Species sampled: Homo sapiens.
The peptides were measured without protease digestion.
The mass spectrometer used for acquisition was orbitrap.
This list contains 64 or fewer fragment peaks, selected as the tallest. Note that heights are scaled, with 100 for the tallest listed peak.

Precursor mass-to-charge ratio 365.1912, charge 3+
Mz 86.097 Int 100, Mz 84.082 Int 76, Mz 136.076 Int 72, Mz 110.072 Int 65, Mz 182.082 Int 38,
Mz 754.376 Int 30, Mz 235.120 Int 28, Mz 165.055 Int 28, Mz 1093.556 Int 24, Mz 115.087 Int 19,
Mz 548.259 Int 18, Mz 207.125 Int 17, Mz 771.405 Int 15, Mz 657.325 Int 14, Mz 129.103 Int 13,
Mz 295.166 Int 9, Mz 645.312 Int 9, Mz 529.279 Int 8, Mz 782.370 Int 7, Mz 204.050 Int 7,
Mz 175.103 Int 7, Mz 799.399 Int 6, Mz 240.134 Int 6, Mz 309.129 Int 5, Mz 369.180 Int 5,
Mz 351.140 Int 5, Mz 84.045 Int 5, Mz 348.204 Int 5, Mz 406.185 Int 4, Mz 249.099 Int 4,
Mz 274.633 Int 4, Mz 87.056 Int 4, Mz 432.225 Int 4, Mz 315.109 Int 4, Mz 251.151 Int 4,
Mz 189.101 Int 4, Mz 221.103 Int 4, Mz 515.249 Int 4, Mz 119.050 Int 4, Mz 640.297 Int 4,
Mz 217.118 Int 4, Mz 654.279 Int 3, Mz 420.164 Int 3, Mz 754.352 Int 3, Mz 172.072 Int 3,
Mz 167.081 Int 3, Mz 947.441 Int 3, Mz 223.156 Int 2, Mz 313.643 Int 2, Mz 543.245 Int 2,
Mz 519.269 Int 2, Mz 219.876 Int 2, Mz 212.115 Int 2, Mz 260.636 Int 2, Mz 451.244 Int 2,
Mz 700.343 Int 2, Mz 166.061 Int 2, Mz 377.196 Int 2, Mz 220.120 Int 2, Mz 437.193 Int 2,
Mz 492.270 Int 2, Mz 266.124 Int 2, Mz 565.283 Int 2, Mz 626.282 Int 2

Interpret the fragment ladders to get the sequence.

The precursor has m/z 365.1912 and charge 3+, which gives a neutral mass of 1092.552 Da.

y fragments, read from the C-terminus, starting with one water and one proton (19.018):
y1 182.082: +163.064 = Y
y2 295.166: +113.084 = L/I
y3 432.225: +137.059 = H
y4 529.279: +97.054 = P
y6 700.343: +171.064 = maybe G + N; order not shown
Last y ion to MH+: 393.22 = an unassigned stretch

For the b series, read from the N-terminus and start from a proton (1.007):
b? 451.244: +450.237 = an unassigned stretch
b? 565.283: +114.039 = N
b? 799.399: +234.116 = maybe A + Y, or F + S, or H + P; order not shown
Remaining mass between the last b ion and MH+ - H2O: 276.15 = maybe L/I + Y; order not shown

Given the precursor mass, the b ion at 451.244 and the y ion at 700.343 break bonds that are 57.02 apart: G

What the steps support is [393.22 Da]GNPHLY; they leave the rest open. I and L are not distinguished.

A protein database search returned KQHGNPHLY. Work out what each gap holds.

393.22 Da is KQH, whose residues add up to 393.212.
Peptide mass: 1092.546 Da (calculated).

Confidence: firm
Labelled peaks: 84.045 is imm Q-NH3; 84.082 is imm K-NH3; 86.097 is imm L/I; 87.056 is imm N; 110.072 is imm H; 136.076 is imm Y; 172.072 is int. GN; 182.082 is y_1; 189.101 is b_3-NH3²⁺; 207.125 is int. PH-CO; 217.118 is b_4-H2O²⁺; 223.156 is int. HL-CO; 235.120 is int. PH; 240.134 is b_2-NH3; 251.151 is int. HL; 266.124 is int. QH; 274.633 is b_5-NH3²⁺; 295.166 is y_2; 309.129 is int. HGN; 348.204 is int. PHL; 377.196 is b_3-NH3; 406.185 is int. HGNP; 432.225 is y_3; 437.193 is int. QHGN; 451.244 is b_4; 529.279 is y_4; 548.259 is b_5-NH3; 565.283 is b_5; 645.312 is b_6-NH3; 700.343 is y_6; 771.405 is a_7; 782.370 is b_7-NH3; 799.399 is b_7; 1093.556 is parent